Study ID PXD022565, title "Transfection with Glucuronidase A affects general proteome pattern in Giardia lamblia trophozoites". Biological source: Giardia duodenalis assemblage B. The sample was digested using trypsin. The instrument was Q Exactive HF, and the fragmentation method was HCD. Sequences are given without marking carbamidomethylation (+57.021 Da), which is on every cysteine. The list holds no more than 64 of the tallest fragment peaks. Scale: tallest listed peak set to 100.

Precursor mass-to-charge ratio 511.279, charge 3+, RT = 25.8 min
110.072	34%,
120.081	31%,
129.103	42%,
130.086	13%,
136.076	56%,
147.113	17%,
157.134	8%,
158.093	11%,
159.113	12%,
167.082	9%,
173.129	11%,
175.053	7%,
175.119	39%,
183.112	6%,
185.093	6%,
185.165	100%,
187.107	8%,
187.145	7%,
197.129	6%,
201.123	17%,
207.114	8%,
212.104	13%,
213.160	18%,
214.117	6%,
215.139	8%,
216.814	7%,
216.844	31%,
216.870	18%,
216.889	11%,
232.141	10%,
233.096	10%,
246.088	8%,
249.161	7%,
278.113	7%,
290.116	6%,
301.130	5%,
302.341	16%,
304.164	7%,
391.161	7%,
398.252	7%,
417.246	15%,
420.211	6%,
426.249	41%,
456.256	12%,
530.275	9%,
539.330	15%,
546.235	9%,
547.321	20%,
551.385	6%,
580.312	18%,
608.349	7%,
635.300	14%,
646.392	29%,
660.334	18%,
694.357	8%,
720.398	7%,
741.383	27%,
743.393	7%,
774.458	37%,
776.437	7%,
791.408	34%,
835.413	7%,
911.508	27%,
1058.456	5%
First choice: LVSGTYHQVTTLGR [0.99]
Mods: none | Chemical formula: C67H110N20O21 | Calculated monoisotopic mass: 1530.8154 Da | Cleavages seen: 6 of 13 | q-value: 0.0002 | Precursor neutral mass: 1530.815 Da | Residues the ladder does not order: L1-V2, S3-Y6, H7-Q8, T10-L12
Assignments: 175.119 = y1; 232.141 = y2; 547.321 = y5; 646.392 = y6; 911.508 = y8; 456.256 = y8++; 660.334 = y12++; 213.160 = b2; 158.093 = y1-NH3; 185.165 = a2; 110.072 = imm H; 136.076 = imm Y